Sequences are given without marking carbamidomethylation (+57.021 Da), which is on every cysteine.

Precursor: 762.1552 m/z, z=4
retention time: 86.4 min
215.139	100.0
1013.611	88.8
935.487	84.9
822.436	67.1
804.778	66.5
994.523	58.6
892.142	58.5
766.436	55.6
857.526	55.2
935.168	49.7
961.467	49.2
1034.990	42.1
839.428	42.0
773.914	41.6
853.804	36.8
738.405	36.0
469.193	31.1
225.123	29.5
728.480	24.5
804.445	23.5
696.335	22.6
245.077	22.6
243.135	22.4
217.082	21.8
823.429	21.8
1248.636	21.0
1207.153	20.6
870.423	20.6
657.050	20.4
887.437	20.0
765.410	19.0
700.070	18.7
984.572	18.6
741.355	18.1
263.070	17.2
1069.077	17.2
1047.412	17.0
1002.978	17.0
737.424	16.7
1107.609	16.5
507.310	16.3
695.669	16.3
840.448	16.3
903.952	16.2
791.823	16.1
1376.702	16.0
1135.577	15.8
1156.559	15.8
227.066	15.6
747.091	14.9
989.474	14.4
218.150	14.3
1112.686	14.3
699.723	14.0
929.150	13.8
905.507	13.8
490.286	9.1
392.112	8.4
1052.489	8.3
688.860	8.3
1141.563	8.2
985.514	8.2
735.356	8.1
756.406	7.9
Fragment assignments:
| m/z | ion |
|---|---|
| 218.150 | y2 |
| 728.480 | y7 |
| 857.526 | y8 |
| 1013.611 | y10 |
| 507.310 | y10++ |
| 1112.686 | y11 |
| 804.445 | y23+++ |
| 243.135 | b2 |
| 225.123 | b2-H2O |
| 469.193 | b4-H2O |
| 215.139 | a2 |
| 804.778 | y23+++ M+1 |
Call: EIEDFDSLEALRLEGNTVGVEAARVIAK as its M+1 isotope
Conf.: moderate
Competing matches: EIEDFDSLEALRLEGN[+0.9840]TVGVEAARVIAK (very low)
Deamidation and a 13C precursor both add about 1 Da.
Protein: Ran GTPase-activating protein 1 (RANGAP1, P46060)
Residues: 44-71
Protein's organism: Homo sapiens
Neutral mass: 3044.592 Da (M+1 peak)

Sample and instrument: The sample originates from Homo sapiens. The sample: strain: U2OS; treatment: hydroxyurea; time: 2 h; extract: His10-SUMO-2 conjugate purification (denaturing). The enzyme used for digestion was trypsin. Ions fragmented via HCD.